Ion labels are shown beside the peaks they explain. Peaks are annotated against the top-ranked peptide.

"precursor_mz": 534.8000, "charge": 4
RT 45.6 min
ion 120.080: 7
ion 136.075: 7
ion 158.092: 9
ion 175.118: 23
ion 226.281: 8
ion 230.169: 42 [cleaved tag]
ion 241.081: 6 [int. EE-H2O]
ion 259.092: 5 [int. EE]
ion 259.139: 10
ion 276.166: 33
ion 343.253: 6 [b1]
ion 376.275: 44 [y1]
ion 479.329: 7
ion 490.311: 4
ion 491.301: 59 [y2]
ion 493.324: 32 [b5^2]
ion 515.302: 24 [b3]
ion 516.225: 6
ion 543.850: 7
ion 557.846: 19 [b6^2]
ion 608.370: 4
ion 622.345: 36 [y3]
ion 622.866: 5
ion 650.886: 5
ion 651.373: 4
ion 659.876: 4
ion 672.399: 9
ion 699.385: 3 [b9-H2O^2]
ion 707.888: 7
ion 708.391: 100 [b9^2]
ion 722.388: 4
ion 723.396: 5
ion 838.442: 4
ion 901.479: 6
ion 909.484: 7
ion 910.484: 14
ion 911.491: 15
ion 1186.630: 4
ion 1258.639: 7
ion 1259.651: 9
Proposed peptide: [+229.1629]-LGDLK[+229.1629]EEGDVMDK[+229.1629]
Estimated probability: 0.99
Calculated monoisotopic mass: 2135.1753 Da
Explained intensity: 62%
Bonds covered: 8 of 12
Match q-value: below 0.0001
Protein's organism: Homo sapiens
Residues whose order the peaks leave open: G2-D3, L4-K5, E7-D9

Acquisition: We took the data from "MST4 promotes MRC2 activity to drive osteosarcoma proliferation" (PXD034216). Species of origin: Homo sapiens. Cell pellets lysed in SDT buffer, FASP trypsin digestion, TMT 6-plex labelling, high-pH reverse-phase fractionation, nanoLC C18 separation, Orbitrap data-dependent top10 HCD acquisition in positive mode. Experimental condition: strain: SaOS-2; material: osteosarcoma cells; tmt mix: MST4 overexpression and empty vector control, three replicates each. Enzymatic digestion was performed using trypsin. Instrument: Orbitrap Fusion; fragmentation: HCD.